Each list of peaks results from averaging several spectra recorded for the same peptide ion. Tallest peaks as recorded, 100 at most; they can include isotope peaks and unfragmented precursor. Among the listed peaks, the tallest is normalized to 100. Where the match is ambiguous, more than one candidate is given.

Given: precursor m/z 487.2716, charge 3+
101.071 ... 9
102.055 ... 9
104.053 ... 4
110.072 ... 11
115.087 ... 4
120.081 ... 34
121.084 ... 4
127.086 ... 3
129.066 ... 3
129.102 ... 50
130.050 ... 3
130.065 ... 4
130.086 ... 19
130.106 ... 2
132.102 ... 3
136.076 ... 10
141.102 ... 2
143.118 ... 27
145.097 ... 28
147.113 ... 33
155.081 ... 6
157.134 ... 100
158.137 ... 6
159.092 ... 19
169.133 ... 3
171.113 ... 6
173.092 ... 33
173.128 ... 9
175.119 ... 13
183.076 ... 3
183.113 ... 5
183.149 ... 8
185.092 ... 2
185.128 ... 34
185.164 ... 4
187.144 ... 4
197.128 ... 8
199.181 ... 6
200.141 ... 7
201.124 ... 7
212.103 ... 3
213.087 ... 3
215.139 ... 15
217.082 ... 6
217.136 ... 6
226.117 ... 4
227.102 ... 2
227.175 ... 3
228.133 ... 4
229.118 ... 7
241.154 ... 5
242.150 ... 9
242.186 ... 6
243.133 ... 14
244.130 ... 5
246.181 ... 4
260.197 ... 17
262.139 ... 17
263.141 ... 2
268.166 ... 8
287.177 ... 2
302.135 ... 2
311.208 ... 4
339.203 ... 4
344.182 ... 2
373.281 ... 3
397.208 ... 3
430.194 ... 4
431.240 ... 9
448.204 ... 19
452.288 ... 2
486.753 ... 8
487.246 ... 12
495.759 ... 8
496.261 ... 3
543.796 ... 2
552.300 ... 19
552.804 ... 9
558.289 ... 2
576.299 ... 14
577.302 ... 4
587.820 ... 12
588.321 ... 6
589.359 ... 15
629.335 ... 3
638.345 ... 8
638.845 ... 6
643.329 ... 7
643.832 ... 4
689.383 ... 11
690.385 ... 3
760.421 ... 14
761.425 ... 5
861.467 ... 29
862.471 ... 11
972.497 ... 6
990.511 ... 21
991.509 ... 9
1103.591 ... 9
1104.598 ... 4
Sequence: ALTALETALKGEDK - 0.99
Modified residues: none
Chemical formula: C63H110N16O23
Calculated mass: 1458.7930 Da
Organism: Escherichia coli
Order not shown by the fragments: A1-L2, G11-E12
Labelled peaks:
ion	m/z
y1	147.113
y2	262.139
y4	448.204
y5	576.299
y6	689.383
y7	760.421
y8	861.467
y8++	431.240
y9	990.511
y9++	495.759
y10	1103.591
y10++	552.300
y11++	587.820
y12++	638.345
b2	185.128
y1-H2O	129.102
y1-NH3	130.086
y2-H2O	244.130
y4-H2O	430.194
y5-H2O	558.289
y9-H2O	972.497
y12-H2O++	629.335
b3-H2O	268.166
b4-H2O	339.203
b5-H2O	452.288
a2	157.134
internal TA-CO	145.097
internal TA-H2O	155.081
internal TA	173.092
internal LT-CO	187.144
internal LT-H2O	197.128
internal LT	215.139
internal LK	242.186
internal LE	243.133
internal ETA	302.135
internal LET	344.182
immonium E	102.055
a2 isotope	158.137
y2 isotope	263.141
y9++ isotope	496.261
y10++ isotope	552.804
y5 isotope	577.302
y11++ isotope	588.321
y12++ isotope	638.845
y6 isotope	690.385
y7 isotope	761.425
y8 isotope	862.471
y9 isotope	991.509
y10 isotope	1104.598

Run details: The sample material stems from Escherichia coli. Fragmentation type: HCD.